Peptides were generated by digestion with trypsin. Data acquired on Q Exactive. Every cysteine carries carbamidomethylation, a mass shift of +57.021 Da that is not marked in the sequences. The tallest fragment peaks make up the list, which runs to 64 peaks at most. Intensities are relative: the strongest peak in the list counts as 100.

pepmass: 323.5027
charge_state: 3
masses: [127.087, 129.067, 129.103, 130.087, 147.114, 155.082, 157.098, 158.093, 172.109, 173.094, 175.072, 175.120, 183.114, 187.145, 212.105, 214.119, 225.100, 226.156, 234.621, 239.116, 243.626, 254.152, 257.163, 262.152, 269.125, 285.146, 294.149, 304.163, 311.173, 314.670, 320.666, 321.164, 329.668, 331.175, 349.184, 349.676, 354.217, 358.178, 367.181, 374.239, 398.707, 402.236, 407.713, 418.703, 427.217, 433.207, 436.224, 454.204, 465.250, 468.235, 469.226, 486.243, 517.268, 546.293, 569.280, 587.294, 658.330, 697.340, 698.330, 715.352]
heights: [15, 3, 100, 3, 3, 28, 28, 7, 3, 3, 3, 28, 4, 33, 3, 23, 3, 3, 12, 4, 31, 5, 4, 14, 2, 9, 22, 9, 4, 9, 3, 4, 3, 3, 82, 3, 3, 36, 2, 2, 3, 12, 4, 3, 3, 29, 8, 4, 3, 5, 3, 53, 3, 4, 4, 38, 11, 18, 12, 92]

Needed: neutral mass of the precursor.
With 1.00728 as the proton mass, (m/z − 1.00728) × 3 = 967.486 Da.

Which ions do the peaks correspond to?
175.120 -> y1 +R, 262.152 -> y2 +S, 349.184 -> y3 +S, 486.243 -> y4 +H, 243.626 -> y4++, 587.294 -> y5 +T, 294.149 -> y5++, 658.330 -> y6 +A, 329.668 -> y6++, 715.352 -> y7 +G, 358.178 -> y7++, 407.713 -> y8++ +V, 436.224 -> y9++ +G, 155.082 -> b2 +PG, 254.152 -> b3 +V, 311.173 -> b4 +G, 158.093 -> y1-NH3, 331.175 -> y3-H2O, 468.235 -> y4-H2O, 234.621 -> y4-H2O++, 569.280 -> y5-H2O, 285.146 -> y5-H2O++, 320.666 -> y6-H2O++, 697.340 -> y7-H2O, 698.330 -> y7-NH3, 398.707 -> y8-H2O++, 427.217 -> y9-H2O++, 465.250 -> b6-H2O, 127.087 -> a2, 226.156 -> a3, 129.067 -> internal-GA, 129.103 -> internal-GV-CO, 157.098 -> internal-GV, 173.094 -> internal-AT, 175.072 -> internal-SS, 214.119 -> internal-GVG, 225.100 -> internal-HS, 239.116 -> internal-TH

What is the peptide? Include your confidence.
PGVGATHSSR
Estimated confidence: firm

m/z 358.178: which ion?
That's y7++ at m/z 358.178, in other words the last 7 residues (GATHSSR), charge 2+.

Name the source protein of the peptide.
Small ribosomal subunit protein uS19u (RPS15A, Q08112), residues 138 to 147; it is shared, with other genes numbering 5.